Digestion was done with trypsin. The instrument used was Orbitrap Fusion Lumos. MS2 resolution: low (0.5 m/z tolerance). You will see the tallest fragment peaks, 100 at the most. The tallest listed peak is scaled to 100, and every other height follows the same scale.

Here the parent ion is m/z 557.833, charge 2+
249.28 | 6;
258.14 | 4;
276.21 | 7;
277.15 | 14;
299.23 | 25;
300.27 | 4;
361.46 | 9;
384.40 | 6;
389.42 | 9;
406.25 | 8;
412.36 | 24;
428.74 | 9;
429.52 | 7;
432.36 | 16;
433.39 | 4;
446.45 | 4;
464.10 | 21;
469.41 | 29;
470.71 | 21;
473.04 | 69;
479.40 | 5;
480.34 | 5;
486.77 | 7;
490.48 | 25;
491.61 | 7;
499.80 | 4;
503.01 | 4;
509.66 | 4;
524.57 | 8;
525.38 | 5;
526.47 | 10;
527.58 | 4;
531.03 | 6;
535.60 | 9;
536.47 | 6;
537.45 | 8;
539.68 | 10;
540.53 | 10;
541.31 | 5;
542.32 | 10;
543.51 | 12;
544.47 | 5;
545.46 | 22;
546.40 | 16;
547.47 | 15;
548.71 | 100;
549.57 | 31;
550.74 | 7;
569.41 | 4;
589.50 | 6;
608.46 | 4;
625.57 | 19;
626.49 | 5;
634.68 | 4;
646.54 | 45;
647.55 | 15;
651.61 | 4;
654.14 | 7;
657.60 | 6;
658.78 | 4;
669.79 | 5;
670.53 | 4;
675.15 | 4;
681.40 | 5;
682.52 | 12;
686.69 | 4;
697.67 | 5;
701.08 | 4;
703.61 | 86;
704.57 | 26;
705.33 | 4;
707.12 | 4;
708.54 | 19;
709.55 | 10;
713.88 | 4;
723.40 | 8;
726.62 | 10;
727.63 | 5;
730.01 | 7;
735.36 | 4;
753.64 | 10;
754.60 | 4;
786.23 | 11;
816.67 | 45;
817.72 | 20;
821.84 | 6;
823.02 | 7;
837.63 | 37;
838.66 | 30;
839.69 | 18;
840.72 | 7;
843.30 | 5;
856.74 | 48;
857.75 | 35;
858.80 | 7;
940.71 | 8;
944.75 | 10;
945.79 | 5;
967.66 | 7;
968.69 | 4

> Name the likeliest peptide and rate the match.
AVQIGGVTLTR
ID confidence: firm, 99%

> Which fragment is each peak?
548.71,parent-H2O²⁺
703.61,y7
473.04,y9²⁺
646.54,y6
816.67,y8
469.41,b5
704.57,y7 M+1
490.48,y4
299.23,b3
412.36,b4
817.72,y8 M+1
708.54,b8-H2O
625.57,b7
647.55,y6 M+1
944.75,y9
726.62,b8
526.47,b6
389.42,y3
940.71,b10
491.61,y4 M+1
384.40,a4
589.50,y5
626.49,b7 M+1
727.63,b8 M+1
945.79,y9 M+1
608.46,b7-NH3
527.58,b6 M+1

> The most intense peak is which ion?
m/z 548.71 is parent-H2O²⁺: the whole peptide after loss of water.

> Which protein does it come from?
phenylalanine--tRNA ligase (SELMODRAFT_165422, D8QUH7), residues 47 to 57.

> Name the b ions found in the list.
b3, b4, b5, b6, b7, b8 and b10.

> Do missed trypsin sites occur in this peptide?
No site was missed.